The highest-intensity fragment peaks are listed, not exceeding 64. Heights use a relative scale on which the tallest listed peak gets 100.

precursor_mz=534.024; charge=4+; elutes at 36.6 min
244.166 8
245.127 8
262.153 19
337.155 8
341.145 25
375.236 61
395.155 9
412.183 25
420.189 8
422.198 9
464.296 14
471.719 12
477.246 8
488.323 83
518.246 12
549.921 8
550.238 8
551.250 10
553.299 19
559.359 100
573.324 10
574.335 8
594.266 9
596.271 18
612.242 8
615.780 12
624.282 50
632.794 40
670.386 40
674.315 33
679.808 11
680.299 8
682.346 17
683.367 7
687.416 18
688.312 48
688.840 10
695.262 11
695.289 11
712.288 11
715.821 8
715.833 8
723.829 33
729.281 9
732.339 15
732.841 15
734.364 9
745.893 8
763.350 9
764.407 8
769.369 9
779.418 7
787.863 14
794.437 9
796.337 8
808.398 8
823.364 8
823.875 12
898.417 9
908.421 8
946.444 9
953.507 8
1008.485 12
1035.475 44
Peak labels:
262.153  y2 +SR
375.236  y3 +L
488.323  y4 +I
559.359  y5 +A
687.416  y6 +Q
553.299  b5
682.346  b6 +E
769.369  b7 +S
898.417  b8 +E
1035.475  b9 +H
518.246  b9^2
624.282  b11^2 +PD
688.312  b12^2 +Q
723.829  b13^2 +A
787.863  b14^2 +Q
245.127  y2-17
670.386  y6-17
422.198  b4-18
679.808  b12-17^2
341.145  PDQ internal
412.183  PDQA internal
Call: [Glu->pyro-Glu]-EAEKLESEHPDQAQAILSR
Assignment confidence: 0.70

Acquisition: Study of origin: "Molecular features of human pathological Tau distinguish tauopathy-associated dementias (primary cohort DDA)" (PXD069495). In terms of species, the sample is from Homo sapiens. Proteins were proteolysed with trypsin. Spectra from timsTOF Pro.